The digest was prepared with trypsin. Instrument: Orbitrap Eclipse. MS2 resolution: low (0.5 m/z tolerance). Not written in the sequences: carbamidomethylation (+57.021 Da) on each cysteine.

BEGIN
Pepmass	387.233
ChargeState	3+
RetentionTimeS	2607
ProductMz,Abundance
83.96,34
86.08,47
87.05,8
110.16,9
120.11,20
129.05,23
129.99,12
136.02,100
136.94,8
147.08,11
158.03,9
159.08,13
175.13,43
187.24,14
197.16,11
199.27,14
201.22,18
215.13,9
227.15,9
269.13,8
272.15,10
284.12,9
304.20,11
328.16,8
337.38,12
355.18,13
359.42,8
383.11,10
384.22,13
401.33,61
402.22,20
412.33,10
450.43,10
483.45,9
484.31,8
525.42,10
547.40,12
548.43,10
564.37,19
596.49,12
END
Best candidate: KLLGLAYPER
Reliability: 0.99
Close rivals: none close
Molecular formula: C54H90N14O14
Calculated monoisotopic mass: 1158.6761 Da
Share of listed intensity explained: 52%
Backbone bonds with an ion: 6 of 9
Measured neutral mass: 1158.677 Da
Annotated peaks: 86.08 [imm. L/I]; 136.02 [imm. Y]; 175.13 [y1]; 201.22 [y3++]; 304.20 [y2]; 384.22 [y3-NH3]; 401.33 [y3]; 402.22 [y3 iso1]; 412.33 [b4]; 525.42 [b5]; 564.37 [y4]; 596.49 [b6]